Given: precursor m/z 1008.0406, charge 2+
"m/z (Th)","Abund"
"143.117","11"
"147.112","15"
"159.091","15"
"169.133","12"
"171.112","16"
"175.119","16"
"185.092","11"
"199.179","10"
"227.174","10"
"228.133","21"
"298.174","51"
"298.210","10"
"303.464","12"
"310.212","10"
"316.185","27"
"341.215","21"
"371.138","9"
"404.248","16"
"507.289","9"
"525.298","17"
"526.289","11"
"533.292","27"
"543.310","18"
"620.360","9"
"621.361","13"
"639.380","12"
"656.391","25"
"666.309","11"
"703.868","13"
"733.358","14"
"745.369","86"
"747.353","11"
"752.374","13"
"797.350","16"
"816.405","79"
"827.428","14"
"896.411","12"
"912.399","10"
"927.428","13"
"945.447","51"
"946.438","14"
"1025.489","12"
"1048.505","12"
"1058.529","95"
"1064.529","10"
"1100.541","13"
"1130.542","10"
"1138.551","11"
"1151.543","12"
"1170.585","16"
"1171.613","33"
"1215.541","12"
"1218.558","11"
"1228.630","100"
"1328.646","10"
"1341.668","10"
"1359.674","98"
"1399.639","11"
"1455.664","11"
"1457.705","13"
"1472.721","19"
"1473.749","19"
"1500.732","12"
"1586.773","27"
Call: TTILNIMGILEAPDEGTVK
Certainty: 0.99
Mods: none
Formula: C88H151N21O30S
Mass error: +0.5 ppm
Share of listed intensity explained: 65%
Species: Bacillus atrophaeus
Neutral mass: 2014.067 Da
What each peak is: 147.112 y1; 404.248 y4; 533.292 y5; 745.369 y7; 816.405 y8; 945.447 y9; 1058.529 y10; 1171.613 y11; 1228.630 y12; 1359.674 y13; 316.185 b3; 543.310 b5; 656.391 b6; 927.428 y9-18; 1341.668 y13-18; 185.092 b2-18; 298.174 b3-18; 525.298 b5-18; 526.289 b5-17; 827.428 b8-17; 143.117 internal-GI-28; 171.112 internal-GI; 199.179 internal-IL-28; 227.174 internal-IL; 228.133 internal-LN; 341.215 internal-ILN

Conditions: The sample material stems from Bacillus atrophaeus ATCC 9372. The sample: strain: ATCC 9372; material: spores; extract: SDS-PAGE single band, trypsin digest. The proteins had been digested by trypsin. The data come from Q Exactive HF.